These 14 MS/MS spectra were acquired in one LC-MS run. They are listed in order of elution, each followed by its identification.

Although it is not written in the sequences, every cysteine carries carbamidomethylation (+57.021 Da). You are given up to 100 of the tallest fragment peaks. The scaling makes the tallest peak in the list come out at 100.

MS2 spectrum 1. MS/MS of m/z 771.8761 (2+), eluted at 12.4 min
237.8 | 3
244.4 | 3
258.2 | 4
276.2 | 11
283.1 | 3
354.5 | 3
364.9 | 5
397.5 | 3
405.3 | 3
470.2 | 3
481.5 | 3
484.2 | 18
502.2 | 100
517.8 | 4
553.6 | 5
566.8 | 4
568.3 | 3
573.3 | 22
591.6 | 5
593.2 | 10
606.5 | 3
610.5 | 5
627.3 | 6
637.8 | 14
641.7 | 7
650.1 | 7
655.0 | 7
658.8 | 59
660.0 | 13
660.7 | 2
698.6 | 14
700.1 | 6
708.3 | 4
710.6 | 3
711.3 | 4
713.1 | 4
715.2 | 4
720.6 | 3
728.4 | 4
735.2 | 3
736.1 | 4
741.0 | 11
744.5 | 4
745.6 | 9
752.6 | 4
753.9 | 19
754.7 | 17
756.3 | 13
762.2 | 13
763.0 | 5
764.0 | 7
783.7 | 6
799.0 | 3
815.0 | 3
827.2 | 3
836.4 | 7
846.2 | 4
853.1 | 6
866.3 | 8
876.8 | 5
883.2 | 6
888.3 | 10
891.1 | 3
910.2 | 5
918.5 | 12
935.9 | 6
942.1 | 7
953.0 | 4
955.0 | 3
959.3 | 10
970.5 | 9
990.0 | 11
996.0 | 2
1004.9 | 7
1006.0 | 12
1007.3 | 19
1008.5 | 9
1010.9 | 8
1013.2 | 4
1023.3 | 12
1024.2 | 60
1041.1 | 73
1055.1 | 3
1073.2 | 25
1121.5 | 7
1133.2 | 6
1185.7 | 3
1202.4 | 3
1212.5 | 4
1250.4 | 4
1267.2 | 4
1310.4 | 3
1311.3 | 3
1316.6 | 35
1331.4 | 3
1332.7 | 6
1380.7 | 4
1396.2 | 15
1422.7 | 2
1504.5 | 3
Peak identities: y2+ 276.2, y3+ 405.3, y4+ 502.2, y5+ 573.3, y8+ 888.3, y9+ 959.3, y10+ 1073.2, y11+ 1202.4, y12+ 1316.6, y12++ 658.8, b4+ 470.2, b8+ 883.2, b9+ 970.5, b10+ 1041.1, y4-H2O+ 484.2, y7-H2O+ 756.3, b8-NH3+ 866.3, b10-H2O+ 1023.3, b10-NH3+ 1024.2, b11-NH3+ 1121.5, b12-NH3+ 1250.4, a6+ 627.3
Candidate: LINENANNSAPEEK (confidence 0.99)
PTMs: none
Precursor error: +3.6 ppm
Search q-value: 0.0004

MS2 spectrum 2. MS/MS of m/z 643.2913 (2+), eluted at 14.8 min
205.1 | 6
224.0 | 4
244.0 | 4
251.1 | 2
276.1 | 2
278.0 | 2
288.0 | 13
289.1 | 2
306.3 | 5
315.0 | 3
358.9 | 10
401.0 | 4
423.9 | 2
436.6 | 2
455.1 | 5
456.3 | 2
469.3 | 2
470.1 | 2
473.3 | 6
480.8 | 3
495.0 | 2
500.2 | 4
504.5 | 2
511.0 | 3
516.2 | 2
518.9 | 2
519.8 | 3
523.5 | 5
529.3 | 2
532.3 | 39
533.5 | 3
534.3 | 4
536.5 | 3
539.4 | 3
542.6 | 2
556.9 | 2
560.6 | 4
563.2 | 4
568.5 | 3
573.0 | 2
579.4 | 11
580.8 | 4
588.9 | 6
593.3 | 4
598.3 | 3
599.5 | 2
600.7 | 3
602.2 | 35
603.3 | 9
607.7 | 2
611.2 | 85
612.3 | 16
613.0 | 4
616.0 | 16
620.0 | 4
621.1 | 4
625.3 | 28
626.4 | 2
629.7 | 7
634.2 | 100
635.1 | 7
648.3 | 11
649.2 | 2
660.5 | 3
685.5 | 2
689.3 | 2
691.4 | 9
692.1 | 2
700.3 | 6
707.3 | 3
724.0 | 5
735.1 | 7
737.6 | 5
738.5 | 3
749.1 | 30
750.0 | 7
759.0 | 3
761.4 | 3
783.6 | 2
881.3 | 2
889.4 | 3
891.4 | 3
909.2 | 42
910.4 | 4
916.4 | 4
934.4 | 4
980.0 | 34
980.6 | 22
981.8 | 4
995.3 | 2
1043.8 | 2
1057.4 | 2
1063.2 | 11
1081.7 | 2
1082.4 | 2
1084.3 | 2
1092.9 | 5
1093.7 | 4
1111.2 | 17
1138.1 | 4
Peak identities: y4+ 534.3, y5+ 648.3, y6+ 749.1, y7+ 909.2, y8+ 980.6, b10+ 1111.2, y9-H2O+ 1063.2, y9-H2O++ 532.3, b4-H2O+ 358.9, b6-H2O+ 620.0, b7-NH3+ 735.1, y2+ or b3-H2O+ 288.0, prec-H2O++ 634.2, y5+ isotope 649.2, y6+ isotope 750.0, y7+ isotope 910.4, y8+ isotope 981.8
Candidate: M(ox)GTACTNM(ox)VLR (confidence 0.99)
PTMs: oxidation on M1 and oxidation on M8
Precursor error: +4.3 ppm
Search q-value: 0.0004

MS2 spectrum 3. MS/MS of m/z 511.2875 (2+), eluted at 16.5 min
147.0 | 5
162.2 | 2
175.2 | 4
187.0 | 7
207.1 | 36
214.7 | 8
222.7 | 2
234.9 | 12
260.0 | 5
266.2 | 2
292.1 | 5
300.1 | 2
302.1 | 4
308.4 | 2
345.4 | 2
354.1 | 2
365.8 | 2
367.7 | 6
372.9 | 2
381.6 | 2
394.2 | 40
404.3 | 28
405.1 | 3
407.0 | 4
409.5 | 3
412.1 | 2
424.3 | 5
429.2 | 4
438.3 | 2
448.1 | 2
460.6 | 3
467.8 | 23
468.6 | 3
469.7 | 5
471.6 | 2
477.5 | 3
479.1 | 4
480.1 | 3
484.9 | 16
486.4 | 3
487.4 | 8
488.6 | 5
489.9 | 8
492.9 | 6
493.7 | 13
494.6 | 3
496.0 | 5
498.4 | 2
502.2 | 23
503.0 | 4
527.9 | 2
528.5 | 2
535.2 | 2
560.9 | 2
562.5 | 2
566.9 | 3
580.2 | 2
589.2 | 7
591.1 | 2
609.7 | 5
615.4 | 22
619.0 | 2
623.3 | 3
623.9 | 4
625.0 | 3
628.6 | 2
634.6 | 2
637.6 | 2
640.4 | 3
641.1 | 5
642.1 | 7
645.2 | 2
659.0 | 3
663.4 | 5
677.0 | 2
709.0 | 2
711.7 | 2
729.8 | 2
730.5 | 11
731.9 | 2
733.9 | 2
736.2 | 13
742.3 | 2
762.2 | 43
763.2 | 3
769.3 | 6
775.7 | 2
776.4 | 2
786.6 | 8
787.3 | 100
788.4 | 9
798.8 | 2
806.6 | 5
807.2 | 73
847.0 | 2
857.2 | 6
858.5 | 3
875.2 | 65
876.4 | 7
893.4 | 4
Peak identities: y1+ 147.0, y2+ 260.0, y4+ 487.4, y5+ 615.4, y6+ 730.5, y7+ 787.3, y7++ 394.2, y8++ 467.8, b2+ 234.9, b3+ 292.1, b4+ 407.0, b7+ 762.2, b8+ 875.2, y7-H2O+ 769.3, b8-H2O+ 857.2, a2+ 207.1, prec-H2O++ 502.2, b7+ isotope 763.2, y7+ isotope 788.4, b8+ isotope 876.4
Candidate: SFGDKQVLK (confidence 0.99)
PTMs: none
Precursor error: +0.1 ppm
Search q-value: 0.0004

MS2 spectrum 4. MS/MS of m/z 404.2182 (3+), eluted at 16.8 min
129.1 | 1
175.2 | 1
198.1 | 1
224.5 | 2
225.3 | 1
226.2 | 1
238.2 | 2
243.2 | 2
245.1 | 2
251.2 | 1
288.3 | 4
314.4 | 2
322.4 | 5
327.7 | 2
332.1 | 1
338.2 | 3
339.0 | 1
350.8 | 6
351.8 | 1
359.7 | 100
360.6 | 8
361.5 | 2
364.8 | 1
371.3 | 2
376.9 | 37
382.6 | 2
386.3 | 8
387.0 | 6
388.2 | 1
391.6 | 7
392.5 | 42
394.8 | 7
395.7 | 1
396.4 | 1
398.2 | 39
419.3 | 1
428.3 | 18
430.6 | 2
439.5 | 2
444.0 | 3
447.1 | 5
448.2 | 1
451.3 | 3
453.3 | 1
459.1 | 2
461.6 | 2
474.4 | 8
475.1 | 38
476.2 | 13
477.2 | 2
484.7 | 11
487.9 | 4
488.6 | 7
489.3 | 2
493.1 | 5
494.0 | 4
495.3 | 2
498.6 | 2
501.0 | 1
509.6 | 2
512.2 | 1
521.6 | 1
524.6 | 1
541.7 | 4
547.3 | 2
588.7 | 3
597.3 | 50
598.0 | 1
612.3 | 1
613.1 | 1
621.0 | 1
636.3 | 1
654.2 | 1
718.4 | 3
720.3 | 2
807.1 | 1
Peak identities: y2+ 288.3, y4+ 474.4, y6+ 718.4, y6++ 359.7, y7++ 428.3, y8++ 484.7, b2+ 243.2, b4+ 493.1, b3-H2O+ 338.2, prec-H2O+++ 398.2
Candidate: QNLHPM(ox)SVLR (confidence 0.99)
PTMs: oxidation on M6
Precursor error: +3.3 ppm
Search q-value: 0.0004

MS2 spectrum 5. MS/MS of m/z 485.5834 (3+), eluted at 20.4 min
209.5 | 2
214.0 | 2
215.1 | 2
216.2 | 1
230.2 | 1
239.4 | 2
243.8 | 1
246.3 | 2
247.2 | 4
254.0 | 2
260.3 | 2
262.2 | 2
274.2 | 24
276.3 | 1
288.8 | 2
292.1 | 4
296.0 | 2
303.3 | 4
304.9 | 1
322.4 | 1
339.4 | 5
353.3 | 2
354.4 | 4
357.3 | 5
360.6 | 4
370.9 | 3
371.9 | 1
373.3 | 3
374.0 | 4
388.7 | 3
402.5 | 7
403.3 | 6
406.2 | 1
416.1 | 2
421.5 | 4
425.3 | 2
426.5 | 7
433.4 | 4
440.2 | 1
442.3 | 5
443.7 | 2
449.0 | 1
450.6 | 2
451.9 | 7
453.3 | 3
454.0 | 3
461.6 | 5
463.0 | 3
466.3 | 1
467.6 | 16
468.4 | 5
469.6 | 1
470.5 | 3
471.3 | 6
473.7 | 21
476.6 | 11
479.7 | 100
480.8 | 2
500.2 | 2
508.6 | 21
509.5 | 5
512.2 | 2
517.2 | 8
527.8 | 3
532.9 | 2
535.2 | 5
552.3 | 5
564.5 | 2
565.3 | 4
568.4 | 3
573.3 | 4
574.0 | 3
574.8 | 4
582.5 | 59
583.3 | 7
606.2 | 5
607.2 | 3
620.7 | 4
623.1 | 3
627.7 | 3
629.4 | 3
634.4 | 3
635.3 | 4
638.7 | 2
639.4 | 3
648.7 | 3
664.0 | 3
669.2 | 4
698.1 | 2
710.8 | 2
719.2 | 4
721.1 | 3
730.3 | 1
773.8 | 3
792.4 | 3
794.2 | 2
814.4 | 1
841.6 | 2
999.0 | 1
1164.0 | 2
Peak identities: y2+ 274.2, y4+ 517.2, y8++ 451.9, y9++ 508.6, y10++ 582.5, y11++ 664.0, b2+ 292.1, b5-H2O+ 634.4, prec-H2O+++ 479.7
Candidate: QYFNVGTKNEVR (confidence 0.99)
PTMs: none
Precursor error: -2.1 ppm
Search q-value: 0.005

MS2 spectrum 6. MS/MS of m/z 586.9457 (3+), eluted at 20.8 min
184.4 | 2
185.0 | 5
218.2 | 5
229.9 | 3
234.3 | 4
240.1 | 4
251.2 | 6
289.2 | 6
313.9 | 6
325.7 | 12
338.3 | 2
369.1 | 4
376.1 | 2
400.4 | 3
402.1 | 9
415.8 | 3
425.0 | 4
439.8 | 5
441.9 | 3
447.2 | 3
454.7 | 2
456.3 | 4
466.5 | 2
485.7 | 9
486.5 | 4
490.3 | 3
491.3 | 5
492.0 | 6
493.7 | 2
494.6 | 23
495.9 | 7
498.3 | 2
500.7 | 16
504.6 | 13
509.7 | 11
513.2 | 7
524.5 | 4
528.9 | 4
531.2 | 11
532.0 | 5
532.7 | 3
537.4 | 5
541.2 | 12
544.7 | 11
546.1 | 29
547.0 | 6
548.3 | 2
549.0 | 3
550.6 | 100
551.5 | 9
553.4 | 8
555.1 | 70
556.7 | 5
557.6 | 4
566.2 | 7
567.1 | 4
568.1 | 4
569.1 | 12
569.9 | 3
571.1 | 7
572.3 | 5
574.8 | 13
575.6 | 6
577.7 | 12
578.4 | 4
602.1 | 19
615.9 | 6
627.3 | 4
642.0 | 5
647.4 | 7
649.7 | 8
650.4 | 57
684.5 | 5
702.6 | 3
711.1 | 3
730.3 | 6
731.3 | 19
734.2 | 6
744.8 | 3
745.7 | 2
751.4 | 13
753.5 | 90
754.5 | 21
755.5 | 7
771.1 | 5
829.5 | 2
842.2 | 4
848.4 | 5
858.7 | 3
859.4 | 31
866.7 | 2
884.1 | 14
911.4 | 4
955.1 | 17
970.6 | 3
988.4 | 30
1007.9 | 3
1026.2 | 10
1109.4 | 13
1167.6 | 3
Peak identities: y2+ 338.3, y5+ 650.4, y5++ 325.7, y6+ 751.4, y7+ 911.4, y7++ 456.3, y8++ 513.2, y13++ 829.5, b7+ 848.4, b9+ 1109.4, b9++ 555.1
Candidate: TFRELSNCTPSQYR (confidence 0.99)
PTMs: only the fixed ones
Precursor error: -0.1 ppm
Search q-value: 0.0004

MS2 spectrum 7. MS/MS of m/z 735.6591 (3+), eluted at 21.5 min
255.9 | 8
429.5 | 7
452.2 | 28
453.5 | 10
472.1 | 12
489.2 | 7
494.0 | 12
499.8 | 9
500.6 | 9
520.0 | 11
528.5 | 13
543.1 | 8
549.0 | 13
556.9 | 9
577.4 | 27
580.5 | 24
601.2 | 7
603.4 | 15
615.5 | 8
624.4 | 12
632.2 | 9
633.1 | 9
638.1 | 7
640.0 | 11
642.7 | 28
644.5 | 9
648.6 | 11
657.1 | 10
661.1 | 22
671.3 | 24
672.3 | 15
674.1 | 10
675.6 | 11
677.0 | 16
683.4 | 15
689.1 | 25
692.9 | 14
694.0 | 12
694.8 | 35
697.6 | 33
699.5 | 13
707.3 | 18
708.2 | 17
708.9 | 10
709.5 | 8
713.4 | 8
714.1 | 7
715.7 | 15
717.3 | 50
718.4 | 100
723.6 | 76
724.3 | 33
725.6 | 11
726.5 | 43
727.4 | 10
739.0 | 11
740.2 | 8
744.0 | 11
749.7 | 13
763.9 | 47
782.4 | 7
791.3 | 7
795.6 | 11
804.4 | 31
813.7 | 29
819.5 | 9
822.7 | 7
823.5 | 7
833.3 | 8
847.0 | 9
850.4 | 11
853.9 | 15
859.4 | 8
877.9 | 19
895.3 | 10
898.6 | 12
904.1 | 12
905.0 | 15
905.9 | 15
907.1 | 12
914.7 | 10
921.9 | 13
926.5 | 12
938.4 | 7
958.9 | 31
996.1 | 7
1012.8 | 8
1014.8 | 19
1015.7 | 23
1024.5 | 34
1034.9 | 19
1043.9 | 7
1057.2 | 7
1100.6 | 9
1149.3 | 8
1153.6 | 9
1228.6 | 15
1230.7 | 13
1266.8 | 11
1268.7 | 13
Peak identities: y3+ 452.2, y11++ 715.7, y13++ 823.5, b5+ 489.2, b15++ 813.7, b17++ 958.9, y12-H2O++ 763.9, b13-H2O++ 697.6, b15-H2O++ 804.4
Candidate: SATDNATNM(ox)INDM(ox)TIQYNR (confidence 0.99)
PTMs: oxidation on M9 and oxidation on M13
Precursor error: +3.7 ppm
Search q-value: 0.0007

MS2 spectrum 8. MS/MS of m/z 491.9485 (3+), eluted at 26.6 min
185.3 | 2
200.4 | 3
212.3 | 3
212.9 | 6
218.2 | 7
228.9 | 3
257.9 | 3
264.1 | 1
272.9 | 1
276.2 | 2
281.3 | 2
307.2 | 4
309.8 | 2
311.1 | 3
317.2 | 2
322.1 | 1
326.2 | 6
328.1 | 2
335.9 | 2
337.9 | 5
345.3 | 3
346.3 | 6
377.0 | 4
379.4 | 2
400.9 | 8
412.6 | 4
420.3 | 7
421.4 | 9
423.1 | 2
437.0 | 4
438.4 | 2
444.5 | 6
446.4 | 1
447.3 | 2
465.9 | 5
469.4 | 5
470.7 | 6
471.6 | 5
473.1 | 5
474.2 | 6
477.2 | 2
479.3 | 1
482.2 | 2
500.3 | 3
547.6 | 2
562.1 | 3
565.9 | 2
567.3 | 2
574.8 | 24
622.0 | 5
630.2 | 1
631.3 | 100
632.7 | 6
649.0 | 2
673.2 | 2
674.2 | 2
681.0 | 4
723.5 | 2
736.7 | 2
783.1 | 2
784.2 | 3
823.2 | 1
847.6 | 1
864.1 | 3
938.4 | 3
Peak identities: y6++ 337.9, y10++ 574.8, y11++ 631.3, y11+++ 421.4, y12++ 681.0, b3+ 326.2, b7++ 400.9
Candidate: IVLCTGRPLM(ox)GIK (confidence 0.99)
PTMs: oxidation on M10
Precursor error: +2.0 ppm
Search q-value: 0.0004

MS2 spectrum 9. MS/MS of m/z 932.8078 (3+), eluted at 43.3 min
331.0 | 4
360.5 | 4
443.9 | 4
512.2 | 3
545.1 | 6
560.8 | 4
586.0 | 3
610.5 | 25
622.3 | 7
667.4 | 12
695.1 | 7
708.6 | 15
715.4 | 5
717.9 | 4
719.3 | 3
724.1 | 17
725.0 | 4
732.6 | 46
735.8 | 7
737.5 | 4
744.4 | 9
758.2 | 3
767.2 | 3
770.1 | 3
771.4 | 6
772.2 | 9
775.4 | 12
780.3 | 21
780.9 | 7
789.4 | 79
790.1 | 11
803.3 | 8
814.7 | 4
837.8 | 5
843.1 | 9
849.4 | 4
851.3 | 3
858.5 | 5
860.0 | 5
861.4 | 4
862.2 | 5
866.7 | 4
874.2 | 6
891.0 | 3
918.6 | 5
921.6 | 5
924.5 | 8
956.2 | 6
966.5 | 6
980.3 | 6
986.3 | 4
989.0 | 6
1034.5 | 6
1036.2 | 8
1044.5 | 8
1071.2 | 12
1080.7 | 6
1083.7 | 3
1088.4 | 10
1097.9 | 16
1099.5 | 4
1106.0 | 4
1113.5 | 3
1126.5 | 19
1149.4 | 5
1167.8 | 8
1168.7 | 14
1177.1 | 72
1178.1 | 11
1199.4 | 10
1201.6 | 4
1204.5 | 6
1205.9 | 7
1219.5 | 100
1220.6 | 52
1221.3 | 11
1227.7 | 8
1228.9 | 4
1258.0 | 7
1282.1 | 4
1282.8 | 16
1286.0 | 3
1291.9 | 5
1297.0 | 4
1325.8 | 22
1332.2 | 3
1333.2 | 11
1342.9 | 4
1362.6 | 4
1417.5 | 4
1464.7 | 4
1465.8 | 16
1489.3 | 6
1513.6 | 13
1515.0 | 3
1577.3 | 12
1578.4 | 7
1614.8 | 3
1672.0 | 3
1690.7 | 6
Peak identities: y6+ 708.6, y11+ 1219.5, y11++ 610.5, y20++ 1088.4, b5+ 622.3, b13+ 1464.7, b13++ 732.6, b14++ 789.4, b20++ 1126.5, b21++ 1177.1, b24++ 1325.8, b13-H2O++ 724.1, b14-H2O++ 780.3, y11+ isotope 1220.6
Candidate: SEYNKTEDMPIGVLPVDSIYTPISK (confidence 0.99)
PTMs: none
Precursor error: +2.7 ppm
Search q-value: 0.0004

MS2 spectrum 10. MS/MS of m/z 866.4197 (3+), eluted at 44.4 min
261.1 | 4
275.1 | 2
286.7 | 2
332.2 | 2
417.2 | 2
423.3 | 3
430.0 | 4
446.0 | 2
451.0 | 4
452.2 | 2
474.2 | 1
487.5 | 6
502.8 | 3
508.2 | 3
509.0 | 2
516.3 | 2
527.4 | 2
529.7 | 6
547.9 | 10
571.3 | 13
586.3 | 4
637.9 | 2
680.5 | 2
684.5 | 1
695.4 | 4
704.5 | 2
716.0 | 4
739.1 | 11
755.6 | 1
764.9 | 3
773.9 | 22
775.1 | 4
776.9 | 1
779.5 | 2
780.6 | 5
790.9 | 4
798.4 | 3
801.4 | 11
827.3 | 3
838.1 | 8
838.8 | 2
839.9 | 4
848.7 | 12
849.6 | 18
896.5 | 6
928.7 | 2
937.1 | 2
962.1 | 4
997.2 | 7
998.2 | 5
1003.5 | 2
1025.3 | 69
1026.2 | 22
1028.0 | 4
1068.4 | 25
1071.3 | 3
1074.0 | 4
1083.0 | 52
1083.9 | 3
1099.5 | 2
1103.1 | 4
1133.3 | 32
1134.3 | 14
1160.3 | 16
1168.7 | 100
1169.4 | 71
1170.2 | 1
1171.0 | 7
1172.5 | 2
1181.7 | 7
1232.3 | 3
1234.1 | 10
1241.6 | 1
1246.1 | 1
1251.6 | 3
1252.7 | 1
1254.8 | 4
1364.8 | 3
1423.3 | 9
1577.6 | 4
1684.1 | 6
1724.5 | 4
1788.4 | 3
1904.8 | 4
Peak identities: y14+ 1577.6, y18++ 1025.3, y19++ 1083.0, y20++ 1133.3, y21++ 1169.4, b2+ 261.1, b3+ 332.2, b13++ 739.1, b15++ 838.1, b21++ 1168.7, y19-H2O++ 1074.0, y21-H2O+++ 773.9, y21-H2O++ or b21-NH3++ 1160.3, y22-NH3++ or y22-H2O++ 1234.1
Candidate: IFATDPDLFVLDEPTTGMDKESR (confidence 0.90)
PTMs: none
Precursor error: +0.2 ppm
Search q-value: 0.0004

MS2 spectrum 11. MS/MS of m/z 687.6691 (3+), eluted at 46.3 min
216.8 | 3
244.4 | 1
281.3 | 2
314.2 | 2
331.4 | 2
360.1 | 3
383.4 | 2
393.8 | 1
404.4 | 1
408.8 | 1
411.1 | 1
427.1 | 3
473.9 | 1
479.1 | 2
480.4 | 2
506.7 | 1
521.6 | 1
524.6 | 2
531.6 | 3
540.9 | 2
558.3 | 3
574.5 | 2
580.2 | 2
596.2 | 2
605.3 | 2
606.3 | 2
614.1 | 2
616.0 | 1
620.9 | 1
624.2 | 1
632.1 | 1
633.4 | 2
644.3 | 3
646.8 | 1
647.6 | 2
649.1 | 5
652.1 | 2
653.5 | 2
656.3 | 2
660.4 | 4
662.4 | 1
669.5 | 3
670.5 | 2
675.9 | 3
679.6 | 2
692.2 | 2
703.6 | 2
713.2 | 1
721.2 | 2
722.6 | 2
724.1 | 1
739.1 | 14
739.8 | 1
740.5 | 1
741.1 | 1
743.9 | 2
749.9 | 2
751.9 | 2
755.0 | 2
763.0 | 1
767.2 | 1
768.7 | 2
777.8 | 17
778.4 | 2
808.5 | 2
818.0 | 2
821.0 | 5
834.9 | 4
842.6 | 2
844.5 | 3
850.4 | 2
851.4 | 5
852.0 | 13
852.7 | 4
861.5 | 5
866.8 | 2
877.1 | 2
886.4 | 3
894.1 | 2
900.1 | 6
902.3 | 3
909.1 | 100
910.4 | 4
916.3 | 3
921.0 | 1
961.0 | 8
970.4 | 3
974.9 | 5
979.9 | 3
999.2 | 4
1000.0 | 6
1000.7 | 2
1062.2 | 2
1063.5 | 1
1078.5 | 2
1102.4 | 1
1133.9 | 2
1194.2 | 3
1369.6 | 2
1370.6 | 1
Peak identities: y6+ 739.1, y8+ 999.2, y13++ 777.8, y14++ 851.4, y15++ 909.1, b3+ 360.1, b8+ 902.3, b9+ 1062.2, b9++ 531.6
Candidate: LMDFGKPLCFIDSDQFK (confidence 0.99)
PTMs: only the fixed ones
Precursor error: +5.2 ppm
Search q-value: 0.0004

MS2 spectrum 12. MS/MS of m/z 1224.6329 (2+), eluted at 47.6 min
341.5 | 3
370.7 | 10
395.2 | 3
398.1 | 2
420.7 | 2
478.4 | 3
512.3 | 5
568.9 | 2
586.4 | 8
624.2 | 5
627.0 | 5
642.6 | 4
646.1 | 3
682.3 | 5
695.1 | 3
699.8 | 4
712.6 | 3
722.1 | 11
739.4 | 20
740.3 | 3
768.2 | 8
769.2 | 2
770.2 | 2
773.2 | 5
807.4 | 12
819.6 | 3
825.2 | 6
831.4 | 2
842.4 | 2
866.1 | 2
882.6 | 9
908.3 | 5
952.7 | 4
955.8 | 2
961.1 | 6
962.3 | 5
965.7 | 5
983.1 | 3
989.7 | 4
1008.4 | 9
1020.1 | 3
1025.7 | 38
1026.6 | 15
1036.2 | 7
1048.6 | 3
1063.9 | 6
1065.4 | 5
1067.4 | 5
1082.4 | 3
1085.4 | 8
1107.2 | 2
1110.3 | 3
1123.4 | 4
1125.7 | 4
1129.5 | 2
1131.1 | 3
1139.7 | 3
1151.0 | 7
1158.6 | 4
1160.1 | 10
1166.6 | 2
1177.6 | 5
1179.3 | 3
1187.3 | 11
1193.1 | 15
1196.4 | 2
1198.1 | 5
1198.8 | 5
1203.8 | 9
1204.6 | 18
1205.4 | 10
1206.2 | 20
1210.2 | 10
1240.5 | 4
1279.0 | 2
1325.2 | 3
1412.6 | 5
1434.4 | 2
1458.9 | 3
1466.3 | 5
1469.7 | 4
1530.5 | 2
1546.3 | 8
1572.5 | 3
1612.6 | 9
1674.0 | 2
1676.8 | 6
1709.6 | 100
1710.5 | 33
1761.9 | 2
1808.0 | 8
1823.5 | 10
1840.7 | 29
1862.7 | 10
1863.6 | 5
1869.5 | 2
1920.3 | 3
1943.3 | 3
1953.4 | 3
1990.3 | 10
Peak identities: y5+ 586.4, y9+ 1129.5, y12+ 1412.6, y14+ 1612.6, y15+ 1709.6, y16+ 1840.7, y18++ 1025.7, y19++ 1082.4, b4+ 398.1, b7+ 739.4, b11+ 1123.4, b14+ 1434.4, b16+ 1676.8, b17+ 1862.7, b7-NH3+ 722.1, b12-H2O+ 1204.6, a10+ 1008.4, b7+ isotope 740.3, b12-H2O+ isotope 1205.4, y15+ isotope 1710.5, b17+ isotope 1863.6
Candidate: VANLPIMPEASVPDEIWQVDPK (confidence 0.99)
PTMs: none
Precursor error: +4.3 ppm
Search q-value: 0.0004

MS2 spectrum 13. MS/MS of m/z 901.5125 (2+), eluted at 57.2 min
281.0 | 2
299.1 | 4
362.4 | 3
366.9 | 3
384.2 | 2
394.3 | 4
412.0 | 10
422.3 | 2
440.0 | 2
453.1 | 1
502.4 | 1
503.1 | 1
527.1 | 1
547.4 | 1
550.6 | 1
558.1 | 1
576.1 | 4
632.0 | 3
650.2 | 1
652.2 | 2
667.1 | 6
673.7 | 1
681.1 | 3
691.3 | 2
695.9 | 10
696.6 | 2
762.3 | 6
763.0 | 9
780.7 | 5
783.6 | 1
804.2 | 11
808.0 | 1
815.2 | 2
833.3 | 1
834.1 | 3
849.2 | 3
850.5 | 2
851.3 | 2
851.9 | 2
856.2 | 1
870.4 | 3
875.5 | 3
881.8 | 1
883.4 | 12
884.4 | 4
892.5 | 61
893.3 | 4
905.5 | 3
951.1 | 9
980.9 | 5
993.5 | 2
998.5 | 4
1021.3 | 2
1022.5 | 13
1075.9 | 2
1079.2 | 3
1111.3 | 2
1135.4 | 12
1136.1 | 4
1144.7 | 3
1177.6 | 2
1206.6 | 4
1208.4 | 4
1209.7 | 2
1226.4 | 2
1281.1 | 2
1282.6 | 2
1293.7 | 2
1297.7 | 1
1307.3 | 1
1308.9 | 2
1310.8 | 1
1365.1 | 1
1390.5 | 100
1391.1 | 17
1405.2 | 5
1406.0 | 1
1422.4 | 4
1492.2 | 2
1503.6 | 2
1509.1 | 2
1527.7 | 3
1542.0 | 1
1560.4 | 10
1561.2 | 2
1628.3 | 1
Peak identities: y5+ 576.1, y6+ 691.3, y7+ 804.2, y8+ 951.1, y9+ 1022.5, y10+ 1135.4, y11+ 1206.6, y12+ 1293.7, y13+ 1390.5, y13++ 695.9, y14+ 1503.6, y15+ 1560.4, y15++ 780.7, b3+ 299.1, b4+ 412.0, b7+ 667.1, b9+ 851.3, b10+ 998.5, b12+ 1226.4, b15+ 1527.7, b8-H2O+ 762.3, b8-NH3+ 763.0, b12-H2O+ 1208.4, a4+ 384.2, prec-H2O++ 892.5
Candidate: QLGLPSALAFLDTLSQK (confidence 0.99)
PTMs: none
Precursor error: +6.6 ppm
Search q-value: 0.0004

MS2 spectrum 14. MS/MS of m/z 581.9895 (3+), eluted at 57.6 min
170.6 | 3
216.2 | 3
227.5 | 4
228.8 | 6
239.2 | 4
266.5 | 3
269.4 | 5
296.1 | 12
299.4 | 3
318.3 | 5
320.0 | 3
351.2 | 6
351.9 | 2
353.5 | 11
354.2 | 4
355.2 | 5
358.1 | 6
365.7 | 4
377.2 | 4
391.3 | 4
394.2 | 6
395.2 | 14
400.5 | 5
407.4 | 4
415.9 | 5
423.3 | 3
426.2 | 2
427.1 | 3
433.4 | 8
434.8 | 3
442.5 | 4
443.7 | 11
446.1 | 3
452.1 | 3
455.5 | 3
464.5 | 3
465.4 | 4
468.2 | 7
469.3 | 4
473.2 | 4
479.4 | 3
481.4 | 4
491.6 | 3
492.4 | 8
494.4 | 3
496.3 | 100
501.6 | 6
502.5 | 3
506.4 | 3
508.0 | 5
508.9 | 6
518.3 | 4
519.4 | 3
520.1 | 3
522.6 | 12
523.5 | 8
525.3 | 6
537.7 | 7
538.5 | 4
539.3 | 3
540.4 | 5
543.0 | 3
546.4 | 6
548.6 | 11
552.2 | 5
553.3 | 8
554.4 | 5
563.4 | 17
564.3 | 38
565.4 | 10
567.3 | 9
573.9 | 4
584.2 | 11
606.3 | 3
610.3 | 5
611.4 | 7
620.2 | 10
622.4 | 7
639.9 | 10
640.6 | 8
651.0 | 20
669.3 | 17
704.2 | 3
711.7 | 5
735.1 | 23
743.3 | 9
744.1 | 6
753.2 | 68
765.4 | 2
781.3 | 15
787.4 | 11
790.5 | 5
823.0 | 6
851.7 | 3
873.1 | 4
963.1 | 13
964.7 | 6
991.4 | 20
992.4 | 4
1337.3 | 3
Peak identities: y6+ 781.3, y8+ 991.4, y8++ 496.3, y11++ 651.0, y13++ 787.4, b6+ 639.9, b7+ 753.2, b11++ 620.2, b12++ 669.3, y8+ isotope 992.4
Candidate: LGSWPVLPIFQVMEK (confidence 0.99)
PTMs: none
Precursor error: +2.1 ppm
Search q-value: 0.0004

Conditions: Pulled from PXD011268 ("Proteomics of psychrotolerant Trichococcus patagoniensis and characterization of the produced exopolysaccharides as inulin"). The biological source of the sample is Trichococcus patagoniensis. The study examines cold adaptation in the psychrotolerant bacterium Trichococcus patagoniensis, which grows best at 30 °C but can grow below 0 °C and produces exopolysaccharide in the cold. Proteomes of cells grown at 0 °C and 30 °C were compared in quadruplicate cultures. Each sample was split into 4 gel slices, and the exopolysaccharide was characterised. Sample details: strain: DSM 18806T; material: cells; treatment: growth at 30 °C; extract: French press lysate, in-gel tryptic digest; fraction: gel slice c. Proteolysis was carried out with trypsin. Acquisition details: instrument LTQ Orbitrap, fragmentation CID. MS2 resolution: low (0.5 m/z tolerance).